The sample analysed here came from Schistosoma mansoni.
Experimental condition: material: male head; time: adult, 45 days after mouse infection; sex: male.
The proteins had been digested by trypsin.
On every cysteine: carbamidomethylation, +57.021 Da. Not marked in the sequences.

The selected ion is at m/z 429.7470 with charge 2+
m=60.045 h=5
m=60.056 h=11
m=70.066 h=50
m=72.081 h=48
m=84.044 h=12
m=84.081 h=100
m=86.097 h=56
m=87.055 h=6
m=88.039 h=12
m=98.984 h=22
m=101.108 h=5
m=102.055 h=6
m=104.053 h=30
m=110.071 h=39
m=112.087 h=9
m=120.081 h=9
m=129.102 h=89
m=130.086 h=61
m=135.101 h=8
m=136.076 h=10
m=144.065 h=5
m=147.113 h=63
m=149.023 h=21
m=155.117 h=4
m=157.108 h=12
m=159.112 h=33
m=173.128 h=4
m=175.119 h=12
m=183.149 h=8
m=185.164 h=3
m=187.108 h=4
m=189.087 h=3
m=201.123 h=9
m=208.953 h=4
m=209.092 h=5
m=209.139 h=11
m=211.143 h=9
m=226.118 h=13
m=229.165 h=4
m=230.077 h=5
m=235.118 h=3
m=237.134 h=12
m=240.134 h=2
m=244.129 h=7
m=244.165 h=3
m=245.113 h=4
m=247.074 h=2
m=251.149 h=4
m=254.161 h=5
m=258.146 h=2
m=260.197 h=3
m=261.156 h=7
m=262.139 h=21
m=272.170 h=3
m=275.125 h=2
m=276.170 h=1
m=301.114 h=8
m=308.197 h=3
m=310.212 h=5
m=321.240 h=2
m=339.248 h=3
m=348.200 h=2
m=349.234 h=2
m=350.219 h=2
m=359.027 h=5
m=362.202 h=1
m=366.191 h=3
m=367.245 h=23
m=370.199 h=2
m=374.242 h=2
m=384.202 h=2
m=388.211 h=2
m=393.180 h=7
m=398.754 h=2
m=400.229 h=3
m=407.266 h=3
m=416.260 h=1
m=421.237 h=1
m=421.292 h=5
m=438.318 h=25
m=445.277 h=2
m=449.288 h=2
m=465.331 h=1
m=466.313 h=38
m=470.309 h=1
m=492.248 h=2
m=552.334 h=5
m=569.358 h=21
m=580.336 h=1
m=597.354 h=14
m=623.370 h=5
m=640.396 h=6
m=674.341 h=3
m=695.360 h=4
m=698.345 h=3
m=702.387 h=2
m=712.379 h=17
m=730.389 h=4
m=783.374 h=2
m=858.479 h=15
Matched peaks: {"y1 +K": 147.113, "y2 +D": 262.139, "y3 +M": 393.180, "y4 +V": 492.248, "y6 +PL": 702.387, "b2 +RP": 254.161, "b3 +L": 367.245, "b4 +V": 466.313, "b5 +M": 597.354, "b6 +D": 712.379, "y1-H2O": 129.102, "y1-NH3": 130.086, "y2-H2O": 244.129, "y2-NH3": 245.113, "b2-NH3": 237.134, "b3-H2O": 349.234, "b3-NH3": 350.219, "b4-NH3": 449.288, "b6-NH3": 695.360, "a3": 339.248, "a4": 438.318, "a5": 569.358, "precursor-NH3^2": 421.237, "internal PL-CO": 183.149, "internal PL": 211.143, "internal MD": 247.074, "internal PLV": 310.212, "immonium P": 70.066, "immonium V": 72.081, "immonium K-NH3": 84.081, "immonium L/I": 86.097, "immonium D": 88.039, "immonium K": 101.108, "immonium M": 104.053, "immonium R-NH3": 112.087}
Peptide call: RPLVMDK (confident, 99%)
PTMs: none; Molecular formula: C37H67N11O10S; Calculated mass: 857.4793 Da; Intensity explained: 66%; Bonds covered: 6 of 6; Observed mass: 857.479 Da; Order taken from the database: none